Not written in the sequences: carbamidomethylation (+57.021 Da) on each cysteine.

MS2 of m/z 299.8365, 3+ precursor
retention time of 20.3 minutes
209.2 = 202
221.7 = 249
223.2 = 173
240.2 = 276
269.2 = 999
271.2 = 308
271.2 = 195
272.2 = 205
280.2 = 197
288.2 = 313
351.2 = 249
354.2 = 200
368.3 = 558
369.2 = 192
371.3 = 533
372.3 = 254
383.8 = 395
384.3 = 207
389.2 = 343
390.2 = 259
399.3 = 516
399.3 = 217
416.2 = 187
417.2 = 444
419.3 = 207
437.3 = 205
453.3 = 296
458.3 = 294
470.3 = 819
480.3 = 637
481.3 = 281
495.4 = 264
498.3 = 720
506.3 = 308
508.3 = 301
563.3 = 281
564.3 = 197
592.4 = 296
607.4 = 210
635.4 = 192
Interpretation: MREIVHI (prob. 0.50); alternatively MREIVHL (prob. 0.50)
Leucine and isoleucine cannot be told apart here.
Ion assignments, assuming the first: 269.2 y2 | 368.3 y3 | 417.2 b3 | 383.8 y6++ or b6++ | 389.2 a3 | 288.2 b2 | 271.2 b2-NH3 | 209.2 b3++ | 369.2 y3 iso1

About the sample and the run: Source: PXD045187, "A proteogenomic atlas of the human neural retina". The material is from Homo sapiens. The digestion used chymotrypsin. Note that the instrument was timsTOF Pro 2. Fragment masses are of low resolution, good to about 0.5 m/z.